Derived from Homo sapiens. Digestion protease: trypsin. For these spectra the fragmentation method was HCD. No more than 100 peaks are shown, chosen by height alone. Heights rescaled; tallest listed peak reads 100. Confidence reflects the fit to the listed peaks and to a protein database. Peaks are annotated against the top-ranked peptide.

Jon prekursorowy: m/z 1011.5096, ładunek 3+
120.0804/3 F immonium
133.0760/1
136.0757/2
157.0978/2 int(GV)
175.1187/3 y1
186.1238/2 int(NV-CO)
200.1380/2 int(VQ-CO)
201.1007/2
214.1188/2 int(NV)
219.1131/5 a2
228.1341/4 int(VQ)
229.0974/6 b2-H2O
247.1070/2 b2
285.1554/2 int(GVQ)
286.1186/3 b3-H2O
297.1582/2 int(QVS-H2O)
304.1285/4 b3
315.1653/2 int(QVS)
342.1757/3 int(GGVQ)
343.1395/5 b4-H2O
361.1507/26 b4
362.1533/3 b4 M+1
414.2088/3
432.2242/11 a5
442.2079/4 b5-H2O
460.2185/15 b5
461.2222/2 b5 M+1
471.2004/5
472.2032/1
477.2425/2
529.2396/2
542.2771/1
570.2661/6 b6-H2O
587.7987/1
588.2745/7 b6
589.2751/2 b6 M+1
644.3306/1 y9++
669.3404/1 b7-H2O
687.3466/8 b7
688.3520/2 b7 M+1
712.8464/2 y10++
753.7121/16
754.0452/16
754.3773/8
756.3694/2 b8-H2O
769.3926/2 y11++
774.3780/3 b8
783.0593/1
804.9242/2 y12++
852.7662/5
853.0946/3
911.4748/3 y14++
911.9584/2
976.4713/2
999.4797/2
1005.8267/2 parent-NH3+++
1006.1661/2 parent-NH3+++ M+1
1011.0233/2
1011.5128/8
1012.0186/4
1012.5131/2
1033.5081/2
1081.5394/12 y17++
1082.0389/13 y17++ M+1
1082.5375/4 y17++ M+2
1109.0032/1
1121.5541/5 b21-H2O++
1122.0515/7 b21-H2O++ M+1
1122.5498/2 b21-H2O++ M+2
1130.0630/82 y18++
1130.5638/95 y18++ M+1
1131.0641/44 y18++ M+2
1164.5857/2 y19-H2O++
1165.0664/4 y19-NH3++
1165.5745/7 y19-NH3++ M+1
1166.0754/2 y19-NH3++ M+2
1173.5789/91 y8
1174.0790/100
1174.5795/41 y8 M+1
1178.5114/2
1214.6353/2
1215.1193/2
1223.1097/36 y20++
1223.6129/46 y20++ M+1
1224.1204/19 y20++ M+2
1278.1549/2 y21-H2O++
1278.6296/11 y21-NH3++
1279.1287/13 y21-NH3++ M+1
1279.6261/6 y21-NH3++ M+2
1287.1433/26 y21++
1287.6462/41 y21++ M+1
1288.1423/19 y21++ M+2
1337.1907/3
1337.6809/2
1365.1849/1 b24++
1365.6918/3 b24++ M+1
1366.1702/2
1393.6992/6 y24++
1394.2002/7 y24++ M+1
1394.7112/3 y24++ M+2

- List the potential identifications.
  (+42.01)-GFGGVQVSPPNENVAIHNPFRPWWER
Estimated probability: 90%

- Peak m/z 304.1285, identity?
  m/z 304.1285 is labelled b3, which refers to the first 3 residues (GFG), charge 1+.

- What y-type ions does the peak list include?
  y1, y8, y9, y10, y11, y12, y14, y17, y18, y20, y21 and y24.

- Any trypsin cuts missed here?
  No missed cleavages.